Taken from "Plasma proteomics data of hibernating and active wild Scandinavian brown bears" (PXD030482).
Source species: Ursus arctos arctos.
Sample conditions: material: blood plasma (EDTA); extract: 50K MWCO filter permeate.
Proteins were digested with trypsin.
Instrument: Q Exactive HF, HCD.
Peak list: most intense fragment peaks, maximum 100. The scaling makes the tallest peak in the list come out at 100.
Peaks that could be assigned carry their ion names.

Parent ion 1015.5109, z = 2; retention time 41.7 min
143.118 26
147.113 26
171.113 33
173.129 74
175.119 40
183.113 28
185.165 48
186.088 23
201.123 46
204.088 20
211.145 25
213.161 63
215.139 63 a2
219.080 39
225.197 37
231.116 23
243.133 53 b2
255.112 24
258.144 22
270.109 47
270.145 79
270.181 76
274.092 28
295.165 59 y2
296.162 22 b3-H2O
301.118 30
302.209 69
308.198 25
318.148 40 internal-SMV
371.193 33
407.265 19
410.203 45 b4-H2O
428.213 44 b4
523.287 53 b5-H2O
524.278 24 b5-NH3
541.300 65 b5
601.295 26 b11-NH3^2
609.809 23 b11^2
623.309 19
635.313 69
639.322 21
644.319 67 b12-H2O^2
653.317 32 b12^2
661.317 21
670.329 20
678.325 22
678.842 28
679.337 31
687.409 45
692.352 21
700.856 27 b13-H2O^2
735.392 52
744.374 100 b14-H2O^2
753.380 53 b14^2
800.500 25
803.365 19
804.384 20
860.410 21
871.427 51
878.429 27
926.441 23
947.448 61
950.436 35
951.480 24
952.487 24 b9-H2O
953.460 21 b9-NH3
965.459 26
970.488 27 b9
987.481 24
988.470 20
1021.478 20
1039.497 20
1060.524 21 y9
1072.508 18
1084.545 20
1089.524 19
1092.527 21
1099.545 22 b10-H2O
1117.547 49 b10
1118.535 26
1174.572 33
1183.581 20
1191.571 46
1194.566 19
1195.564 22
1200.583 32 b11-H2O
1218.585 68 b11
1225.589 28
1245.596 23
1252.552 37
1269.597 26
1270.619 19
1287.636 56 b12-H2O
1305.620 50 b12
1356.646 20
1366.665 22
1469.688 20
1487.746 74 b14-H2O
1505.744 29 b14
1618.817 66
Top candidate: ELANLGKEDFTSLSMVLY (99%)
PTMs: none
Theoretical neutral mass: 2029.0078 Da
Intensity explained: 36%
Bond coverage: 9 of 17
Observed mass: 2029.007 Da
Termini: one end was not made by the enzyme